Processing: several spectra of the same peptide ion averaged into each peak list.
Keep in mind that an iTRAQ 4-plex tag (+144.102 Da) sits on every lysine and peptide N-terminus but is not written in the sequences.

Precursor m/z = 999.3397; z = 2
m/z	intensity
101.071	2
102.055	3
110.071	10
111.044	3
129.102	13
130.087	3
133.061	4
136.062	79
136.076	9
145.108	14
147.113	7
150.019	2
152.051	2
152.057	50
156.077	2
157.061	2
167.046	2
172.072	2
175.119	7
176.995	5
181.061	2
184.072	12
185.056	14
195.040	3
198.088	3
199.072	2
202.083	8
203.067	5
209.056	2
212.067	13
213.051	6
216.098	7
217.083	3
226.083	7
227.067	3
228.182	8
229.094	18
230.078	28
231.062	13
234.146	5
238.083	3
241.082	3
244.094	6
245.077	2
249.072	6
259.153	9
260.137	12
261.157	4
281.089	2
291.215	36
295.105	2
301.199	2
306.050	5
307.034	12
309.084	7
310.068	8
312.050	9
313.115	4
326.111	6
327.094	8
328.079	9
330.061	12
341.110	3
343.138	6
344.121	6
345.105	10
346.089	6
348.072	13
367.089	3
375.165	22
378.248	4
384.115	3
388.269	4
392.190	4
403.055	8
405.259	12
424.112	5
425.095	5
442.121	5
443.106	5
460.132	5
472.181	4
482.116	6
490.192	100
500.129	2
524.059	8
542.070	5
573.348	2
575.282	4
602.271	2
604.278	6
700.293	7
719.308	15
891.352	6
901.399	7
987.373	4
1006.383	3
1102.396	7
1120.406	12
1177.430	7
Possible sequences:
  DDDLDGDDDGNNDDNDD	0.90
Mods: only the fixed ones
Chemical formula: C70[13C]3H104N21[15N]O44
Calculated mass: 1996.6648 Da
Matched intensity: 26%
Cleavages seen: 6 of 16
Residues whose order the peaks leave open: L4-D9, N11-N15
Labelled peaks: cleaved tag (145.108) | y2-H2O (231.062) | y2 (249.072) | b1 (260.137) | internal NND (344.121) | y3-H2O (345.105) | y3-NH3 (346.089) | b2 (375.165) | y4-H2O (460.132) | b3-H2O (472.181) | b3 (490.192) | b5-H2O (700.293) | b8-H2O (987.373) | b9-H2O (1102.396) | b9 (1120.406) | b10 (1177.430)

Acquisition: The biological material was derived from Plasmodium falciparum. Ions fragmented via HCD.